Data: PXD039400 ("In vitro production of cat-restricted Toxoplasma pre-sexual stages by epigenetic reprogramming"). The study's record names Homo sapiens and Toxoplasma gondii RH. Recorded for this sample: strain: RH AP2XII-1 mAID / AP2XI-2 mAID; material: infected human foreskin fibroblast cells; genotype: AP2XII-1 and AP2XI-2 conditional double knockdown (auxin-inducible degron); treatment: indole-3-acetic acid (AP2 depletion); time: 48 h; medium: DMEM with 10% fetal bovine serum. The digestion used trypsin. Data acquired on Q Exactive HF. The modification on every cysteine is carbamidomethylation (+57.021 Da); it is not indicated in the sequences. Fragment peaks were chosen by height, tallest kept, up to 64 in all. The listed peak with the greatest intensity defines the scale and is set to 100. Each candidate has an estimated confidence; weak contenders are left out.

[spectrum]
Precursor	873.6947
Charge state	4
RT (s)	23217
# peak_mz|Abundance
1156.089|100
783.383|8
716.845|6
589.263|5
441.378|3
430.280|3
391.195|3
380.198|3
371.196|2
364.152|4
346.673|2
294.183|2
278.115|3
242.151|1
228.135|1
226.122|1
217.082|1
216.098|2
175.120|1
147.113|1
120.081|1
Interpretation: SQYNLISEFVGSVVGHIHTLEKDNYENISAK - possible
Observed mass: 3490.750 Da
Peak labels: 120.081: F immonium | 147.113: y1+ | 216.098: b2+ | 217.082: internal-SE | 228.135: internal-NL | 278.115: internal-YN | 364.152: internal-SEF | 391.195: internal-YNL | 589.263: b5-NH3+ | 1156.089: b21++